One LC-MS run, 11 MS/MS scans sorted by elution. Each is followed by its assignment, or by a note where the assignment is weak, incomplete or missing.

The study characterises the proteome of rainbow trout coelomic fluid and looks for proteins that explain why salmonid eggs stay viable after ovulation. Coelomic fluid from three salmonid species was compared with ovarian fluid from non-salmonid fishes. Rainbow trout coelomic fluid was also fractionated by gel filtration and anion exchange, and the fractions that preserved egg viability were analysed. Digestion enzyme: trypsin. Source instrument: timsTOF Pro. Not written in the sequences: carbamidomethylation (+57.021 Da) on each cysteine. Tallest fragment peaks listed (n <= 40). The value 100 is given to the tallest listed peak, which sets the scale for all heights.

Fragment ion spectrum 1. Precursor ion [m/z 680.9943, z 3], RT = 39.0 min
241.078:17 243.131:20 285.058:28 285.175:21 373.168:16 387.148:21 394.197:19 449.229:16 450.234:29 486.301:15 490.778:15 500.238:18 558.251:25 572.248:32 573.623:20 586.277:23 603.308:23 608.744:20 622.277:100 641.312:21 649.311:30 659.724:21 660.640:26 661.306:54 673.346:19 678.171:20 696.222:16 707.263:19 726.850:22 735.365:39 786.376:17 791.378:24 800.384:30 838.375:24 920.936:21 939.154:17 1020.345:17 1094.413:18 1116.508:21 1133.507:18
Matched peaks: 449.229 = y3 +HHR; 649.311 = y5 +EA; 786.376 = y6 +H; 558.251 = y9++ +EEA; 622.277 = y10++ +Q; 735.365 = y12++ +LL; 920.936 = y15++ +ELE; 572.248 = b5; 726.850 = y12-NH3++; 791.378 = y13-NH3++; 387.148 = internal QEE
Top hit: AEELELLQEEAHEAHHR 0.90
Chemical formula: C86H133N27O31
Monoisotopic mass: 2039.9661 Da
Intensity explained: 36%
Precursor neutral mass: 2039.961 Da

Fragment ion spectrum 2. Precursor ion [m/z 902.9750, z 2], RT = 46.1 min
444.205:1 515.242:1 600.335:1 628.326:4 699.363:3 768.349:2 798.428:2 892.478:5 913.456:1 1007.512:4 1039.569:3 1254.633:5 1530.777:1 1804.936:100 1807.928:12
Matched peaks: 892.478 = y9; 1007.512 = y10 +D; 444.205 = b4; 515.242 = b5 +A; 628.326 = b6 +I; 699.363 = b7 +A; 798.428 = b8 +V; 913.456 = b9 +D; 1254.633 = b13; 1530.777 = b15 +YI; 600.335 = a6; 1804.936 = p
Top hit: KEADAIAVDGGQVYIAGK 0.45; else KEADALAVDGGQVYIAGK 0.45
I/L variants: identical fragment masses.
Precursor neutral mass: 1803.935 Da

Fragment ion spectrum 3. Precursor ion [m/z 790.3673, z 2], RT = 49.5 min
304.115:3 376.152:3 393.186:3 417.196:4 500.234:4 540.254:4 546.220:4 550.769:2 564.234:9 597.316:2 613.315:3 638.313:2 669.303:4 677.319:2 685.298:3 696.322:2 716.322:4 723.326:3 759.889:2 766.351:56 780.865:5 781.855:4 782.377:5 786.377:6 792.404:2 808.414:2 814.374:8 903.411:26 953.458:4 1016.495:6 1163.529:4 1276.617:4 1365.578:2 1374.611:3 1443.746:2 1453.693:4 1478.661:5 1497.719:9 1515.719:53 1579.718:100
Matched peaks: 393.186 = y3 +MSR; 540.254 = y4 +F; 669.303 = y5 +E; 766.351 = y6 +P; 903.411 = y7 +H; 1016.495 = y8 +L; 1163.529 = y9 +M[+15.9949]; 1276.617 = y10 +L; 696.322 = y11++ +D; 1478.661 = y12 +S; 304.115 = b3 +TSD; 417.196 = b4 +L; 564.234 = b5 +M[+15.9949]; 677.319 = b6 +L; 814.374 = b7 +H; 500.234 = y8-NH3++; 1374.611 = y11-NH3; 546.220 = b5-H2O; 613.315 = b6-CH4SO; 786.377 = a7; 781.855 = p-NH3++; 1579.718 = p; 376.152 = internal DLM[+15.9949]
Top hit: TSDLM[+15.9949]LHPEFMSR 0.99
Chemical formula: C67H106N18O22S2
Monoisotopic mass: 1578.7170 Da
Intensity explained: 72%
Precursor neutral mass: 1578.720 Da

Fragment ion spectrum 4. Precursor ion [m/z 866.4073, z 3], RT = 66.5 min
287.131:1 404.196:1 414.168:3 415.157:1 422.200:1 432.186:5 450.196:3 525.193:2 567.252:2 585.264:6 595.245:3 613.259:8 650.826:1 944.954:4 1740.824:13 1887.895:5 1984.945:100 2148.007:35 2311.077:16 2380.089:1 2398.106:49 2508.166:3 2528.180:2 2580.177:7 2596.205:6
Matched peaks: 650.826 = y10++; 1740.824 = y14; 1887.895 = y15 +F; 1984.945 = y16 +P; 2148.007 = y17 +Y; 2311.077 = y18 +Y; 2398.106 = y19 +S; 287.131 = b3 +AQS; 450.196 = b4 +Y; 613.259 = b5 +Y; 2380.089 = y19-H2O; 2508.166 = y20-H2O; 432.186 = b4-H2O; 595.245 = b5-H2O; 422.200 = a4; 585.264 = a5
Top hit: AQSYYPFPVEDEQECLNVRPR 0.90
Chemical formula: C114H169N31O37S
Monoisotopic mass: 2596.2016 Da
Intensity explained: 90%
Precursor neutral mass: 2596.200 Da

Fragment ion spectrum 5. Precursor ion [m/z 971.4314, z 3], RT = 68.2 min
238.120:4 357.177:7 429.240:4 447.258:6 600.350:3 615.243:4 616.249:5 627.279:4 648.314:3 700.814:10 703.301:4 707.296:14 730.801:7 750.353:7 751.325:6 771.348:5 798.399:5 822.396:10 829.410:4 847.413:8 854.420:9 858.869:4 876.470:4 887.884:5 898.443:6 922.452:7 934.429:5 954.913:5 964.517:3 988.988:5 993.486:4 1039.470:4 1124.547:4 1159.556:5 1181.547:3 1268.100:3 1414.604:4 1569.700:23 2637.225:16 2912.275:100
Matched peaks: 447.258 = y4; 847.413 = y8; 700.814 = y13++; 750.353 = y14++ +V; 988.988 = y19++; 2637.225 = y25; 615.243 = b11++; 707.296 = b13++ +LA; 1569.700 = b15 +VG; 429.240 = y4-H2O; 829.410 = y8-H2O; 2912.275 = p
Top hit: DCSSEELDHGVLAVGYGFEGEDVDGKK 0.90
Chemical formula: C123H186N32O48S
Monoisotopic mass: 2911.2818 Da
Intensity explained: 59%
Precursor neutral mass: 2911.272 Da

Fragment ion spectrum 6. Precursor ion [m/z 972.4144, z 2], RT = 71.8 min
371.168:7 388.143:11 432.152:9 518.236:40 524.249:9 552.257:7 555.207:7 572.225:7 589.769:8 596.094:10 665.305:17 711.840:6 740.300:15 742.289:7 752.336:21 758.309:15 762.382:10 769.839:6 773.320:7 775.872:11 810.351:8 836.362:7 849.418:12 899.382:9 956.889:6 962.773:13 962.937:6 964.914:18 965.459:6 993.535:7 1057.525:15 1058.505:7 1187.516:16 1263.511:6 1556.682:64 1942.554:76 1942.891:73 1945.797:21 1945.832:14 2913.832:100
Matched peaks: 518.236 = y4; 665.305 = y5 +F; 752.336 = y6 +S; 1556.682 = y13; 388.143 = b4; 572.225 = b6 +PS; 758.309 = b7 +W; 769.839 = y13-H2O++; 555.207 = b6-NH3; 740.300 = b7-H2O; 371.168 = internal PSW
Top hit: DSANPSWSAEFSFPNCK 0.90
Chemical formula: C85H118N22O29S
Monoisotopic mass: 1942.8156 Da
Intensity explained: 29%
Precursor neutral mass: 1942.814 Da

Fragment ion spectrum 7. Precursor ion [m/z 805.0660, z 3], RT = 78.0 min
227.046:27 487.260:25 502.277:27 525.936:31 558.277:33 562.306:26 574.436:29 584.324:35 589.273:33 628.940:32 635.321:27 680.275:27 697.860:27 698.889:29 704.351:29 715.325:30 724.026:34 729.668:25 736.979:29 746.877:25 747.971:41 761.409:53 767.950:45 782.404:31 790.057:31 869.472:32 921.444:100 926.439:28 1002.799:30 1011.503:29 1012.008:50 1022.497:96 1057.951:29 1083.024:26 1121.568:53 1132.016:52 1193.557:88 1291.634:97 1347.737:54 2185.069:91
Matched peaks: 761.409 = y7; 921.444 = y8 +C; 1022.497 = y9 +T; 1121.568 = y10 +V; 1011.503 = y18++; 2185.069 = y19 +Y; 1193.557 = b10; 746.877 = b13++ +VVT; 1012.008 = y18++ isotope
Top hit: DLYMSNKPFPVVTCSLISGER 0.90
Chemical formula: C106H169N27O33S2
Monoisotopic mass: 2412.1818 Da
Intensity explained: 36%
Precursor neutral mass: 2412.176 Da

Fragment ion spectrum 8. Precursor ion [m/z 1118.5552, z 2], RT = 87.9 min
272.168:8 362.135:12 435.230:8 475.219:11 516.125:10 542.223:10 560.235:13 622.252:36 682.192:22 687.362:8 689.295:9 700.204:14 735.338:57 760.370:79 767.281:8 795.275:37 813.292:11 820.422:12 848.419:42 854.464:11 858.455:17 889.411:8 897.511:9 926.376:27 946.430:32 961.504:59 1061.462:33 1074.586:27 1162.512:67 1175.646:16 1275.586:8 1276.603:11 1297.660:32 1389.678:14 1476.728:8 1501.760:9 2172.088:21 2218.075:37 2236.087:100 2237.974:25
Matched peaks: 272.168 = y2 +PR; 435.230 = y3 +Y; 760.370 = y6 +PNN; 889.411 = y7 +E; 946.430 = y8 +G; 1061.462 = y9 +D; 1162.512 = y10 +T; 1275.586 = y11 +L; 1501.760 = y13 +IL; 362.135 = b3 +DM[+15.9949]V; 475.219 = b4 +L; 622.252 = b5 +M[+15.9949]; 735.338 = b6 +I; 848.419 = b7 +I; 961.504 = b8 +L; 1074.586 = b9 +L; 1175.646 = b10 +T; 1476.728 = b13 +DGE; 897.511 = b8-CH4SO; 820.422 = a7; 2236.087 = p
Top hit: DM[+15.9949]VLM[+15.9949]IILLTDGEPNNYPR 0.99
Chemical formula: C97H158N24O32S2
Monoisotopic mass: 2235.0915 Da
Intensity explained: 66%
Precursor neutral mass: 2235.096 Da

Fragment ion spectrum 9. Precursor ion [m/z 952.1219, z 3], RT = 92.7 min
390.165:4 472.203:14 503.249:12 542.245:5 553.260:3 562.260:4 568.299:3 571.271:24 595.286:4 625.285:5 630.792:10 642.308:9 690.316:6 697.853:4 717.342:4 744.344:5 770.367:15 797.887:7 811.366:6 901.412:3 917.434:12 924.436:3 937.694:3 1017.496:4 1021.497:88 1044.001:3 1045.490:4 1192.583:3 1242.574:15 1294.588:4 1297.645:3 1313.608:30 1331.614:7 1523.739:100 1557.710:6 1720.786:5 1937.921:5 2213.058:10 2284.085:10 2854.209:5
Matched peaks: 595.286 = y4; 811.366 = y6 +SE; 924.436 = y7 +L; 1021.497 = y8 +P; 1297.645 = y10 +YL; 1523.739 = y12 +PE; 797.887 = y13++ +A; 1937.921 = y16 +QNT; 2213.058 = y18 +QF; 2284.085 = y19 +A; 472.203 = b4; 571.271 = b5 +V; 642.308 = b6 +A; 770.367 = b7 +Q; 917.434 = b8 +F; 1045.490 = b9 +Q; 1331.614 = b12 +NTA; 1557.710 = b14 +PE; 1720.786 = b15 +Y; 553.260 = b5-H2O; 625.285 = b6-NH3; 1242.574 = b11-H2O; 1313.608 = b12-H2O; 1017.496 = a9; 390.165 = internal PEY; 503.249 = internal PEYL; 542.245 = internal PLSED
Top hit: NEVEVAQFQNTAPEYLPLSEDFWK 0.99
Chemical formula: C131H188N30O42
Monoisotopic mass: 2853.3497 Da
Intensity explained: 88%
Precursor neutral mass: 2853.344 Da

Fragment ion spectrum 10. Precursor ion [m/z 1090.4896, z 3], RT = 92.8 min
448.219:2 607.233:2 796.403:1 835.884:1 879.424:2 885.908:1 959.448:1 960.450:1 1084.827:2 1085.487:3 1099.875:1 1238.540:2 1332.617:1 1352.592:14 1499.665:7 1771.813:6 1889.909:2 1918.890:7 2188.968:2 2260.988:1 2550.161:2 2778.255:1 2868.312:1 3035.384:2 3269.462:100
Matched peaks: 448.219 = y4; 1352.592 = y12; 1499.665 = y13 +F; 2550.161 = y22; 2778.255 = y24 +DL; 3035.384 = y27 +GLS; 607.233 = b6; 885.908 = b16++; 959.448 = b17++ +F; 1085.487 = y19-H2O++; 1084.827 = p-NH3+++; 3269.462 = p
Top hit: SM[+15.9949]GLSDLFSKPNFCGIFPEDSESFISDAR 0.90
Chemical formula: C143H213N35O49S2
Monoisotopic mass: 3268.4693 Da
Intensity explained: 83%
Precursor neutral mass: 3268.447 Da

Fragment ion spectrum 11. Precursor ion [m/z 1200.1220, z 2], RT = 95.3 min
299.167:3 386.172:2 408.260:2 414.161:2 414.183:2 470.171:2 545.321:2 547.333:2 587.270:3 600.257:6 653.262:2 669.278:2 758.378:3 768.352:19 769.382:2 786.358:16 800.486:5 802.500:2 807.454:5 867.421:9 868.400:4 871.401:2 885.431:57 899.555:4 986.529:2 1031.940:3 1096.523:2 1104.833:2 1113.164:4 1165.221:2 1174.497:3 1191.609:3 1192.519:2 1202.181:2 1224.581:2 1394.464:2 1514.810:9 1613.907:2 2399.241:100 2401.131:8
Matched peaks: 545.321 = y5; 800.486 = y8 +ALA; 899.555 = y9 +V; 1514.810 = y16; 1613.907 = y17 +V; 807.454 = y17++; 986.529 = y21++; 299.167 = b3 +NAI; 600.257 = b6 +EDG; 786.358 = b8 +SV; 885.431 = b9 +V; 1096.523 = b12 +PGG; 1224.581 = b14 +GA; 669.278 = b7-H2O; 768.352 = b8-H2O; 867.421 = b9-H2O; 868.400 = b9-NH3; 1191.609 = p-NH3++; 2399.241 = p
Top hit: NAIEDGSVVPGGGAFEVALADALVK 0.90
Chemical formula: C106H171N27O36
Monoisotopic mass: 2398.2380 Da
Intensity explained: 83%
Precursor neutral mass: 2398.229 Da